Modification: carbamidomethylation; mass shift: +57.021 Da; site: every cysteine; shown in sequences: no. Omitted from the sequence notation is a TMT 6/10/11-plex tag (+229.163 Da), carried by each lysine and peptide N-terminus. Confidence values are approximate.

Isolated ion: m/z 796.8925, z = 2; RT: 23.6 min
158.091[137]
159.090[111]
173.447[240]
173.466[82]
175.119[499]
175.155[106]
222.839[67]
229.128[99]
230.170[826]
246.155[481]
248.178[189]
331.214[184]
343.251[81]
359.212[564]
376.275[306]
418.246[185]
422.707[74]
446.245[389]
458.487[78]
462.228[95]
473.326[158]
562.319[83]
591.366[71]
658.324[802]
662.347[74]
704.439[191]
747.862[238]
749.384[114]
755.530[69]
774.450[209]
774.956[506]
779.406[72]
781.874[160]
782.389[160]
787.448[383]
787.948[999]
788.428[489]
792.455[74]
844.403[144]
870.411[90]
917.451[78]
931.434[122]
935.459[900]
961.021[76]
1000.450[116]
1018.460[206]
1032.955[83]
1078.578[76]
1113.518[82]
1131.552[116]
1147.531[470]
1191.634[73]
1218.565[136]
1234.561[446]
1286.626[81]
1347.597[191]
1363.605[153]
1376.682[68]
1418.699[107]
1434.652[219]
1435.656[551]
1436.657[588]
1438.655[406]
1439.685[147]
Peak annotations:
175.119,y1
246.155,y2
462.228,y4
662.347,y6
749.384,y7
935.459,y8
1147.531,y10
1234.561,y11
359.212,b1
446.245,b2
658.324,b4
844.403,b5
931.434,b6
1018.460,b7
1131.552,b8
1218.565,b9
158.091,y1-17
229.128,y2-17
917.451,y8-18
1000.450,b7-18
331.214,a1
418.246,a2
159.090,imm(W)
230.170,whole tag
Best hit: ESPDWSSLSEAR
P(correct): 99%
Elemental formula: C65[13C]4H106N17[15N]O25; Theoretical neutral mass: 1591.7681 Da; Mass error: +1.5 ppm; Matched intensity: 47%

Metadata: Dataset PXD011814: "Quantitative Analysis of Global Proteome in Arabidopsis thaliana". organism=Arabidopsis thaliana. The sample: material: seedling. The digest was prepared with trypsin. Instrument = Q Exactive; fragmentation = HCD.